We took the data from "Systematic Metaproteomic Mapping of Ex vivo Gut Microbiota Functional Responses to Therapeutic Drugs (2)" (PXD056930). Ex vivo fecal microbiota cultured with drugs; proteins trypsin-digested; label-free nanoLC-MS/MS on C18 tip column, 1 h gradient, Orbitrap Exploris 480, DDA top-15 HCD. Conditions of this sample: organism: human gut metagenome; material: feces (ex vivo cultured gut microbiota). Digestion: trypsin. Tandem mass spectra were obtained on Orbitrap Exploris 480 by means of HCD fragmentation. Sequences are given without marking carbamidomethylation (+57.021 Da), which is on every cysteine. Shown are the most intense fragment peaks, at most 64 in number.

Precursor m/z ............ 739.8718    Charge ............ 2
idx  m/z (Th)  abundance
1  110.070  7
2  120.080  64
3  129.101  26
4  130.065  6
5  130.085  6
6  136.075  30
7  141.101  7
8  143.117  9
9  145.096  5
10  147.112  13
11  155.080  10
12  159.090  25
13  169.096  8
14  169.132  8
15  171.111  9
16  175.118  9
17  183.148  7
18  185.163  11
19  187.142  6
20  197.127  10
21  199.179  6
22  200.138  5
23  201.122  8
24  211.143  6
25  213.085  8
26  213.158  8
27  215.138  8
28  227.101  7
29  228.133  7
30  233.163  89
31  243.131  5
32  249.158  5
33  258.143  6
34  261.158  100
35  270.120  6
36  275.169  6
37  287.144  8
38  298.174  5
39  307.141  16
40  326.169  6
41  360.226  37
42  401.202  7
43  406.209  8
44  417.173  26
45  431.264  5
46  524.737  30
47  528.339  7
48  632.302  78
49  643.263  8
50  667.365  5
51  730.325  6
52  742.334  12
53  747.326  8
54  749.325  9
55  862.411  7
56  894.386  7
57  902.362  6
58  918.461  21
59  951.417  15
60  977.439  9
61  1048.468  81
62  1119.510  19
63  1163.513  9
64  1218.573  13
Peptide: FIVAPGFDPEVCK 99%
Mods: only the fixed ones
Monoisotopic mass: 1477.7275 Da
Bond coverage: 9 of 12
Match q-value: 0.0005
Measured neutral mass: 1477.729 Da
Residues the ladder does not order: F1-I2, G6-F7, P9-E10
Labelled peaks:
mz,ion
120.08,imm(F)
129.10,y1-H2O
130.09,y1-NH3
141.10,int. AP-CO
143.12,int. VA-CO
147.11,y1
155.08,int. PG
169.10,int. AP
171.11,int. VA
185.16,int. IV-CO
213.09,int. DP
213.16,int. IV
227.10,int. PE
233.16,a2
261.16,b2
307.14,y2
326.17,int. PEV
360.23,b3
406.21,y3
417.17,int. PGFD
431.26,b4
524.74,y9 2+
632.30,y5
643.26,int. PGFDPE
747.33,y6
951.42,y8
1048.47,y9
1119.51,y10
1218.57,y11